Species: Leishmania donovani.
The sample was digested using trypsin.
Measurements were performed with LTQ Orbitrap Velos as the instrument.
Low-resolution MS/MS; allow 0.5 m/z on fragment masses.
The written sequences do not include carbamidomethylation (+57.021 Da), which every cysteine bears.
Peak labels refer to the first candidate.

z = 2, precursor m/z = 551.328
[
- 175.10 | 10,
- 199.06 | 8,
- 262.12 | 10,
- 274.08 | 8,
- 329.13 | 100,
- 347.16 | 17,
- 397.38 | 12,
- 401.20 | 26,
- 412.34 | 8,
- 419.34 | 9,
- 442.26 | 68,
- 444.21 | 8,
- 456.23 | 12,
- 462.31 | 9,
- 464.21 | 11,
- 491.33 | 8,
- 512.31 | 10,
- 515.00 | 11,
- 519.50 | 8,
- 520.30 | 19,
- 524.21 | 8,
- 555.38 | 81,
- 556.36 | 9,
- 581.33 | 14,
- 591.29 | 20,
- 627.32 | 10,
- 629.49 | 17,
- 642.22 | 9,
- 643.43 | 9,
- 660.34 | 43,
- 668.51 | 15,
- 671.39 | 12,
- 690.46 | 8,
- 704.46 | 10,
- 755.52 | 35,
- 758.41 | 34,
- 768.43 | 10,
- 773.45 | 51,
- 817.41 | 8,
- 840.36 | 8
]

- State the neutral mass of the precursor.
  1100.641 Da; that is (m/z − 1.00728) times 2.

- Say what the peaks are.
  y1: 175.10
y3 or b3-H2O: 329.13
b3: 347.16
y4: 442.26
y5: 555.38
y5 M+1: 556.36
b6: 660.34
y6: 668.51
y7: 755.52
b7: 773.45

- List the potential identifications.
  #1 FAQSLLLPGR - 0.99

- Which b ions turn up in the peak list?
  b3, b6 and b7.

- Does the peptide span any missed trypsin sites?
  No missed cleavages.